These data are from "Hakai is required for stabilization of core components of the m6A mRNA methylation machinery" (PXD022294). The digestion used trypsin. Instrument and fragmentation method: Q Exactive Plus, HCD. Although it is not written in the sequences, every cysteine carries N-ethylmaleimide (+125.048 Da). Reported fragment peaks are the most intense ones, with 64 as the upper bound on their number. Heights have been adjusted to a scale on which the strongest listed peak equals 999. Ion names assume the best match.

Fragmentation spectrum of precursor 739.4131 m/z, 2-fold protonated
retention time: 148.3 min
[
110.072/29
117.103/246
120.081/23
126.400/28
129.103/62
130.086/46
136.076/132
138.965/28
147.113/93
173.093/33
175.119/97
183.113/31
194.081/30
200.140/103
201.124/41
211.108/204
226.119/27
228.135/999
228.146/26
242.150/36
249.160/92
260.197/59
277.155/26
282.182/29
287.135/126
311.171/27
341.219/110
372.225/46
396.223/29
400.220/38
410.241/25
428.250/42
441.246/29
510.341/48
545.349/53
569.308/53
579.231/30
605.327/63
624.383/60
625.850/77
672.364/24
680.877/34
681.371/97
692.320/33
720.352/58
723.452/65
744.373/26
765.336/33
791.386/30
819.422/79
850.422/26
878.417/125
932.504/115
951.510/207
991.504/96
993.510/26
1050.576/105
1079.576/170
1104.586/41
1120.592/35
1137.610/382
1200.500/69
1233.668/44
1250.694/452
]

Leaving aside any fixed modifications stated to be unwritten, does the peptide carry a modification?
No, none to report.

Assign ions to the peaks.
147.113 [y1 +K] | 260.197 [y2 +I] | 510.341 [y4 +HI] | 624.383 [y5 +N] | 723.452 [y6 +V] | 951.510 [y7 +C] | 1050.576 [y8 +V] | 1137.610 [y9 +S] | 569.308 [y9^2] | 1250.694 [y10 +L] | 625.850 [y10^2] | 228.135 [b2 +VQ] | 341.219 [b3 +L] | 428.250 [b4 +S] | 129.103 [y1-18] | 130.086 [y1-17] | 1120.592 [y9-17] | 1233.668 [y10-17] | 680.877 [y11-18^2] | 681.371 [y11-17^2] | 211.108 [b2-17] | 410.241 [b4-18] | 200.140 [a2] | 183.113 [int. LS-18] | 201.124 [int. LS] | 242.150 [int. QL] | 579.231 [int. CVNH] | 110.072 [imm H]

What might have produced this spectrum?
VQLSVCVNHIIK (confident)
Probably mixed in: TANIFLVDGSNSLK, charge 2, m/z 739.89; its peaks: 173.093 [b2] | 287.135 [b3] | 400.220 [b4] | 605.327 [y6] | 720.352 [y7] | 819.422 [y8] | 932.504 [y9] | 1079.576 [y10]